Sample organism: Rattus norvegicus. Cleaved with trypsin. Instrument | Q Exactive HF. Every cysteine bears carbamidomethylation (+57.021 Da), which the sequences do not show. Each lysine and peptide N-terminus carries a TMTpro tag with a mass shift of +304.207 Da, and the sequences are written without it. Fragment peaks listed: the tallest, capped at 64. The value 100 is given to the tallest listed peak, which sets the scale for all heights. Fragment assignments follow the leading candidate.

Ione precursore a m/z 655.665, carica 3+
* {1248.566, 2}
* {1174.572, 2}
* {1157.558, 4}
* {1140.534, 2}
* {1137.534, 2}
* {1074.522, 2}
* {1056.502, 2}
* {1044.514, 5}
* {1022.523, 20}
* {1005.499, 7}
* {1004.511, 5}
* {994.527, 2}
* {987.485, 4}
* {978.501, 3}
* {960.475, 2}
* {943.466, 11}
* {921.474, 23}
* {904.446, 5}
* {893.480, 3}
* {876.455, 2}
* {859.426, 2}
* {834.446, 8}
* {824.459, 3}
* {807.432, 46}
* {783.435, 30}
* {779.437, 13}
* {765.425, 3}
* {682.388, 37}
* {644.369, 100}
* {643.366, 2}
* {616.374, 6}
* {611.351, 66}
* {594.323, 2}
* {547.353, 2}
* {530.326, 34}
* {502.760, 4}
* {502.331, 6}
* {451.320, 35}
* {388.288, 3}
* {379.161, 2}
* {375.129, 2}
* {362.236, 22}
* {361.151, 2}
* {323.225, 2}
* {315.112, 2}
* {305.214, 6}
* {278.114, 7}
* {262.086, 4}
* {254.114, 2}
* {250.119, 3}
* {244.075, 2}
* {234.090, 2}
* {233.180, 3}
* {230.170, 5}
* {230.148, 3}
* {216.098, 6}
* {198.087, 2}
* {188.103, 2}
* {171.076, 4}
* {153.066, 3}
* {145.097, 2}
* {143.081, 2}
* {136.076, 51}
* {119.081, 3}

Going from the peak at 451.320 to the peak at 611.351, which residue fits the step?
The step is 160.031; cysteine (C) with carbamidomethylation has residue mass 160.031 and matches it.

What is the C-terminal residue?
That is lysine (K).

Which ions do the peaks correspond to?
y1 +K 451.320
y2 +C 611.351
y3 +A 682.388
y4 +T 783.435
y5 +C 943.466
y6 +T 1044.514
b1 +G 362.236
b3 +PA 530.326
b4 +N 644.369
b5 +Y 807.432
b6 +N 921.474
b7 +T 1022.523
y2-NH3 594.323
y4-H2O 765.425
b6-NH3 904.446
b7-H2O 1004.511
b7-NH3 1005.499
a3 502.331
a4 616.374
a5 779.437
a6 893.480
a7 994.527
int NT-CO 188.103
int NT-H2O 198.087
int NT 216.098
int TC-CO 234.090
int TC-H2O 244.075
int NY-CO 250.119
int TC 262.086
int NY 278.114
int YNT-H2O 361.151
int YNT 379.161
Imm-Y 136.076
intact tag 305.214

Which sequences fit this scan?
GPANYNTCTACK, 0.99

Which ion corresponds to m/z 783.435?
Ion: y4. m/z: 783.435. Corresponds to the last 4 residues (TACK), charge 1+.

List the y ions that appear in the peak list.
y1, y2, y3, y4, y5 and y6.

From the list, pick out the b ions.
b1, b3, b4, b5, b6 and b7.

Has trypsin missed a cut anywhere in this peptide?
It has none.